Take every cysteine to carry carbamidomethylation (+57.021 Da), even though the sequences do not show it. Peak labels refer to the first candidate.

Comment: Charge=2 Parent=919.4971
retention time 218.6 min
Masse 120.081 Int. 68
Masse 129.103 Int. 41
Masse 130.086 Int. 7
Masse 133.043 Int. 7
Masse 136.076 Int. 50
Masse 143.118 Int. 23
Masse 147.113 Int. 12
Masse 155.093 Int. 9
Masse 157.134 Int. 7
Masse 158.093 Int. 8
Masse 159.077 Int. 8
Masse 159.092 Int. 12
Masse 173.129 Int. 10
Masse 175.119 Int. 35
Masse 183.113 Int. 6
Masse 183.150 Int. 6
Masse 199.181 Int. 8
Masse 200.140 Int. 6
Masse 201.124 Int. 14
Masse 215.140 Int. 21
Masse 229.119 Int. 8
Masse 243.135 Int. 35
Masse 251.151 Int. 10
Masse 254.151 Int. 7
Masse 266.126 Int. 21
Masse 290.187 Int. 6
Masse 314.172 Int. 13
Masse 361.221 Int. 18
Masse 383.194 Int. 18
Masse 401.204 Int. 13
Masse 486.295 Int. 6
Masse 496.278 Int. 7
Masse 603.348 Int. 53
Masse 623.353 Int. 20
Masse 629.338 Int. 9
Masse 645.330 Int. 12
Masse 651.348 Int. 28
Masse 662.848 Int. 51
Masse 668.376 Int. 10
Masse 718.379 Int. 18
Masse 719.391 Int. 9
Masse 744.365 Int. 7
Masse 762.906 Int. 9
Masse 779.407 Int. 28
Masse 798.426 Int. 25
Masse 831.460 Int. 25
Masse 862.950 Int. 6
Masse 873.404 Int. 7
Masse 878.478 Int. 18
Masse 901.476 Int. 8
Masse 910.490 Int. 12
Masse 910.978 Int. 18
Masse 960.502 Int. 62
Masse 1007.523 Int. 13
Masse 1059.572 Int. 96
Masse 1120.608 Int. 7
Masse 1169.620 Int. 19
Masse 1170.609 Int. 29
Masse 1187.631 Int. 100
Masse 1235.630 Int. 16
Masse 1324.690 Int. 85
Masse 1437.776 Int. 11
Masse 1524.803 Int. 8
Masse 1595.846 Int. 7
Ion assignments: 175.119 y1 | 361.221 y3 | 603.348 y5 | 718.379 y6 | 831.460 y7 | 960.502 y8 | 1059.572 y9 | 1187.631 y10 | 1324.690 y11 | 662.848 y11++ | 1437.776 y12 | 719.391 y12++ | 1524.803 y13 | 762.906 y13++ | 1595.846 y14 | 798.426 y14++ | 862.950 y15++ | 243.135 b2 | 314.172 b3 | 401.204 b4 | 651.348 b6 | 779.407 b7 | 878.478 b8 | 1007.523 b9 | 1120.608 b10 | 1235.630 b11 | 158.093 y1-NH3 | 1169.620 y10-H2O | 1170.609 y10-NH3 | 383.194 b4-H2O | 496.278 b5-H2O | 215.140 a2 | 623.353 a6 | 910.490 parent-H2O++ | 910.978 parent-NH3++ | 159.077 AS internal | 173.129 SL-CO internal | 183.113 SL-H2O internal | 201.124 SL internal | 229.119 VE internal | 251.151 LH internal | 266.126 HQ internal
Possible peptides: {"LEASLHQVEIDLESVR": "99%"}
Modifications: none | Molecular formula: C79H132N22O28 | Precursor mass error: +11.7 ppm | Share of listed intensity explained: 76% | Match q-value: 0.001 | Protein: Paramyosin (100174848, B3VTP0) | Protein positions: 254-269 | Taxon: Bombyx mori | Measured neutral mass: 1836.980 Da | Specificity: one end was not made by the enzyme | Order taken from the database: L12-E13, S14-V15

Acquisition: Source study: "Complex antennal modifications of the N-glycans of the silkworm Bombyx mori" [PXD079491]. The origin of the sample is Bombyx mori. Silkworm proteins, HILIC-enriched and trypsin-digested in solution (or gel bands in-gel digested), run on an Ultimate 3000 nano-HPLC with PepMap precolumn and a Q Exactive HF by LC-MS/MS. The sample: extract: HILIC glycopeptide enrichment, trypsin in-solution digest. The proteins were cleaved with trypsin. Instrument and fragmentation method: Q Exactive HF, HCD.